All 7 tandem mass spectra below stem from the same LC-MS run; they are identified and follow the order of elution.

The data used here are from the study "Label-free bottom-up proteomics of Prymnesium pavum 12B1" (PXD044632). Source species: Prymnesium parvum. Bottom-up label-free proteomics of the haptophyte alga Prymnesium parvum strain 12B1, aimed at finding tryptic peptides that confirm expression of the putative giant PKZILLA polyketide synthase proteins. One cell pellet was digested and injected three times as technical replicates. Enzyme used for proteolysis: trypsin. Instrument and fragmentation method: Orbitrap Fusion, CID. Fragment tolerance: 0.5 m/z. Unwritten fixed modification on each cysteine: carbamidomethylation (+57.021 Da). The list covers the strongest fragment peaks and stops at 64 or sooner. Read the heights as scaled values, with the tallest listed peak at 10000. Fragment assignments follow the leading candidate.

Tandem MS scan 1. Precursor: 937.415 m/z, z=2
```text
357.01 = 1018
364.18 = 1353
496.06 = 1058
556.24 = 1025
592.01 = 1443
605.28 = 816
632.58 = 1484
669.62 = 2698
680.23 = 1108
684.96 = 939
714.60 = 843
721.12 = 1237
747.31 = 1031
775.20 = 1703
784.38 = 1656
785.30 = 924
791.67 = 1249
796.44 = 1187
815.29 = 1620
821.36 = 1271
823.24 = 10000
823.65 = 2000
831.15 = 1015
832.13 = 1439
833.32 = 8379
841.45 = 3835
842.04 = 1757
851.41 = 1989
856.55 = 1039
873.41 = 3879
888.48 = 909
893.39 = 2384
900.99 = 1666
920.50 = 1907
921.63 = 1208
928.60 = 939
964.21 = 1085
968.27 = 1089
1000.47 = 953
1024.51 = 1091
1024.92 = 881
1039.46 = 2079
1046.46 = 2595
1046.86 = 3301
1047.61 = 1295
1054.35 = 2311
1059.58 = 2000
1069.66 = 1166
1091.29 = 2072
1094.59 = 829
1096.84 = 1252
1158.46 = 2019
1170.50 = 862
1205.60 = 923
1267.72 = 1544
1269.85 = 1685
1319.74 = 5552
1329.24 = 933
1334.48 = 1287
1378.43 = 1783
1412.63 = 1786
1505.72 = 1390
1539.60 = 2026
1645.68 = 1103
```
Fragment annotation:
- 833.32: y7
- 1205.60: y11
- 1319.74: y12
- 775.20: y14^2
- 1645.68: y15
- 669.62: b6
- 784.38: b7
- 841.45: b8
- 1267.72: b12
- 815.29: y7-18
- 1024.51: b10-17
- 823.24: y15^2 or b8-18
- 928.60: precursor-18^2
- 785.30: b7 iso1
Proposed peptide: VEPTKNDGAEPEEDESK 99%

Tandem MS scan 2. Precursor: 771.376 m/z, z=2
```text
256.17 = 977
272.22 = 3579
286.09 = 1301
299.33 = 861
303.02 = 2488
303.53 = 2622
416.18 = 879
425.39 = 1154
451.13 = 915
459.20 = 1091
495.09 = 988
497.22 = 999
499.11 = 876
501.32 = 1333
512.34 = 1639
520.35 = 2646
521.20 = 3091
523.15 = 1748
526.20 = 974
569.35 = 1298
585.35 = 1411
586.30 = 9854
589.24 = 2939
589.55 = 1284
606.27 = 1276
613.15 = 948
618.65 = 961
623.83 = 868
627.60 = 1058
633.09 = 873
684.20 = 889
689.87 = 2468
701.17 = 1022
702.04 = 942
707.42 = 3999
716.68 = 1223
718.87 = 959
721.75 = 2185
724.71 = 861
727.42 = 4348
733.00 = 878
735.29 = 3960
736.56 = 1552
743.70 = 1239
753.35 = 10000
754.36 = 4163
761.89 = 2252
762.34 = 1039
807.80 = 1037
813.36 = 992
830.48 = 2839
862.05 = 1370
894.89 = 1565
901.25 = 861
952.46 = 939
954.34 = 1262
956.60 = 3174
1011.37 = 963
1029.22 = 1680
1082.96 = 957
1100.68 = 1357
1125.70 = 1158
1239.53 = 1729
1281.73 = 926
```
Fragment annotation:
- 303.02: y2
- 586.30: y5
- 701.17: y6
- 830.48: y7
- 901.25: y8
- 1100.68: y10
- 956.60: b10
- 1239.53: b13
- 286.09: y2-17
- 569.35: y5-17
- 813.36: y7-17 or a9
- 762.34: precursor-18^2
Proposed peptide: AVAAEAQAEDPADKR 99%

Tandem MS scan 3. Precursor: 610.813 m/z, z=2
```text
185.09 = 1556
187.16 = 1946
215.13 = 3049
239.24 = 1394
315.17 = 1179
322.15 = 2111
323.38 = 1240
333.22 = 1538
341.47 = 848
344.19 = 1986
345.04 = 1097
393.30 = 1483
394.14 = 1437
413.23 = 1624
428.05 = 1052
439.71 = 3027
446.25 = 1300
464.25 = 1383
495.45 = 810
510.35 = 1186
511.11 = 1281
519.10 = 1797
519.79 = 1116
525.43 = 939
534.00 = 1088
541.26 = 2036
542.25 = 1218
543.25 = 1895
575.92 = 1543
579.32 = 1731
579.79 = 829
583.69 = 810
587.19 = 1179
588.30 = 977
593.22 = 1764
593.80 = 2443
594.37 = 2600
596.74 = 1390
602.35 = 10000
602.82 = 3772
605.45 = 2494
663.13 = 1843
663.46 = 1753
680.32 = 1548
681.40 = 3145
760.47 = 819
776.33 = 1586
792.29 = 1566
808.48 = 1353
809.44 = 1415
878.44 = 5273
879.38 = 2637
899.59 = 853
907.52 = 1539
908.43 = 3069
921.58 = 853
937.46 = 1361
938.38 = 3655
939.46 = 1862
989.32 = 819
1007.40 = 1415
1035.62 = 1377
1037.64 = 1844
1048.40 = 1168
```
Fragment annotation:
- 322.15: y2
- 393.30: y3
- 464.25: y4
- 593.22: y5
- 680.32: y6
- 808.48: y7
- 937.46: y8
- 185.09: b2
- 413.23: b4
- 541.26: b5
- 446.25: y4-18
Proposed peptide: ALVEQSEAAFR 99%

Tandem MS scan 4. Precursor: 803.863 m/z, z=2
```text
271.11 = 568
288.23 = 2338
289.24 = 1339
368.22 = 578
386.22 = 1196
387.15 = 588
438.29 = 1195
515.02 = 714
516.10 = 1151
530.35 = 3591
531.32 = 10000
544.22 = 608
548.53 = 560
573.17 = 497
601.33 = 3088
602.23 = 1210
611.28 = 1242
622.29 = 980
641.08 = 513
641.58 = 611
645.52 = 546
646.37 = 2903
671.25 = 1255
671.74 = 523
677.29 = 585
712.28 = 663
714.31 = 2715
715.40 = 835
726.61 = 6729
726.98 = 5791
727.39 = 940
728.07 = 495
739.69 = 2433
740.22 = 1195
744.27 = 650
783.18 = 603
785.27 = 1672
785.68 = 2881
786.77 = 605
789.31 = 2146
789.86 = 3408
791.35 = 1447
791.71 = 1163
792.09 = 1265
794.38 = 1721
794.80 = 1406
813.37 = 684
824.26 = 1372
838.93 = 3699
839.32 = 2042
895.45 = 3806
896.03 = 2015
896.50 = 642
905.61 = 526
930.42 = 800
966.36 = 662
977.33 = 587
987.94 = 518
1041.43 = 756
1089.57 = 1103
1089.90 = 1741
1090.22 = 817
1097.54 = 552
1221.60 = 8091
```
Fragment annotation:
- 548.53: y4
- 677.29: y5
- 824.26: y6
- 895.45: y7
- 966.36: y8
- 1221.60: y11
- 611.28: y11^2
- 386.22: b4
- 712.28: b8
- 930.42: b10
- 530.35: y4-18
- 531.32: y4-17
- 368.22: b4-18
- 1041.43: b11-18
- 794.80: precursor-18^2
Proposed peptide: ADAQPSAAAFENVCR 90%

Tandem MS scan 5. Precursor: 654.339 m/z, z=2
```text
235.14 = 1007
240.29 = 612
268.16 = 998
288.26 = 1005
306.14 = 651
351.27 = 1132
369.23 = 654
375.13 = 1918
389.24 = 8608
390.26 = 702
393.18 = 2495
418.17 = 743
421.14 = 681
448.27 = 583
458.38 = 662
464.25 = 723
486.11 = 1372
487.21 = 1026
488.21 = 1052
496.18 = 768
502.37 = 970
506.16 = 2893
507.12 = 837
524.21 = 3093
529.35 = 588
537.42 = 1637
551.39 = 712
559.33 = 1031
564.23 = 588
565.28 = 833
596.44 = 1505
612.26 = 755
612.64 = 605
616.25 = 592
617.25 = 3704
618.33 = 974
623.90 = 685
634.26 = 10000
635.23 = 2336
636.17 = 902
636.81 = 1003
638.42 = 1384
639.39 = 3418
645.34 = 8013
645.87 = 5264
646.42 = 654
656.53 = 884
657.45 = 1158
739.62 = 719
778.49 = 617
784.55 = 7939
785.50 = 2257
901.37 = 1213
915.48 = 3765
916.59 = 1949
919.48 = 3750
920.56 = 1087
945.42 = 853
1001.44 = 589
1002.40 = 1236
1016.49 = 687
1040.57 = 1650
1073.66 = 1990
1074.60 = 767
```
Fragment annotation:
- 288.26: y2
- 389.24: y3
- 502.37: y4
- 559.33: y5
- 656.53: y6
- 784.55: y7
- 915.48: y8
- 458.38: y8^2
- 1016.49: y9
- 1073.66: y10
- 537.42: y10^2
- 235.14: b2
- 393.18: b4
- 524.21: b5
- 919.48: b9
- 638.42: y6-18
- 639.39: y6-17
- 375.13: b4-18
- 506.16: b5-18
- 634.26: b6-18
- 901.37: b9-18
- 1002.40: b10-18
- 496.18: a5
- 645.34: precursor-18^2
- 390.26: y3 iso1
- 507.12: b5-18 iso1
- 785.50: y7 iso1
- 916.59: y8 iso1
- 920.56: b9 iso1
- 1074.60: y10 iso1
Proposed peptide: FSGTMQPGITLR 99%

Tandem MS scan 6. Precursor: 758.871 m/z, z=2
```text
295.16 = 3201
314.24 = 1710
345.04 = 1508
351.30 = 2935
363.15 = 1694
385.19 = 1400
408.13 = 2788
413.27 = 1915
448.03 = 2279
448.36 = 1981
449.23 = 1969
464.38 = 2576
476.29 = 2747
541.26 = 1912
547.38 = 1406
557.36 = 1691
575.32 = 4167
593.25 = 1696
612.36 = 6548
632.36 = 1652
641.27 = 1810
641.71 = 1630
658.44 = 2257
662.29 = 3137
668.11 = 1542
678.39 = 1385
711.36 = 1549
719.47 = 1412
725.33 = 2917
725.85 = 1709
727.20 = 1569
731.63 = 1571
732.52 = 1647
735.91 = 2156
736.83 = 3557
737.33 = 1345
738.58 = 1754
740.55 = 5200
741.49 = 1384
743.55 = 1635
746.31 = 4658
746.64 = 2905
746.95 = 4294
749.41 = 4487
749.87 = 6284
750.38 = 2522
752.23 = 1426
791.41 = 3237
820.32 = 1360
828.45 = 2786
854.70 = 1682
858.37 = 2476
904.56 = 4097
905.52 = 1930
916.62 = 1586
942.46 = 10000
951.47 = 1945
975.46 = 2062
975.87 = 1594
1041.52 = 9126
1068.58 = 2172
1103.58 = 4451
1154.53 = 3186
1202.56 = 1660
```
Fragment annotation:
- 828.45: y7
- 942.46: y8
- 1041.52: y9
- 1154.53: y10
- 363.15: b3
- 476.29: b4
- 575.32: b5
- 951.47: b8
- 557.36: b5-18
- 448.36: a4
- 547.38: a5
- 749.87: precursor-18^2
Proposed peptide: FSQIVNDFNFSAK 99%

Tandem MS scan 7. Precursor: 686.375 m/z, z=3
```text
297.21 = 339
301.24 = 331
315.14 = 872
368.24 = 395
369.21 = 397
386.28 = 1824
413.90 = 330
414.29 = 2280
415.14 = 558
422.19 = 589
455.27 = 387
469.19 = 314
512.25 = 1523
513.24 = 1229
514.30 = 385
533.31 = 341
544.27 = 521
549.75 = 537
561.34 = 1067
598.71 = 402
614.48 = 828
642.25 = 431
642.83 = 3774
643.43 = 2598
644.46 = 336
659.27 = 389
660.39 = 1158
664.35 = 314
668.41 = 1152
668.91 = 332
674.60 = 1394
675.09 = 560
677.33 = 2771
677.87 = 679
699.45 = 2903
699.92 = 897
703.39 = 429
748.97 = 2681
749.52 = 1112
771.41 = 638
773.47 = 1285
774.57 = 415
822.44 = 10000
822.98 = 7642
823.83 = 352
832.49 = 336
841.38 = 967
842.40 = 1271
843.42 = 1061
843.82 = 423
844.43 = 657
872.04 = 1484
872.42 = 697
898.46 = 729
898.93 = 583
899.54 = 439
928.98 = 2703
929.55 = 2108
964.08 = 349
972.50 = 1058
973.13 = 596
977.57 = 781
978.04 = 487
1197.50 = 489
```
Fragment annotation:
- 674.60: y6
- 771.41: y7
- 549.75: y10^2
- 614.48: y11^2
- 642.83: y12^2
- 699.45: y13^2
- 822.44: y15^2
- 872.04: y16^2
- 928.98: y17^2
- 972.50: y18^2
- 315.14: b3
- 414.29: b4
- 561.34: b5
- 660.39: b6
- 773.47: b7
- 297.21: b3-18
- 544.27: b5-17
- 533.31: a5
- 386.28: a4 or y7^2
- 748.97: y14^2 or b14-18^2
- 415.14: b4 iso1
- 774.57: b7 iso1
Proposed peptide: LSNVFVIGEGNRPMVSLPK 99%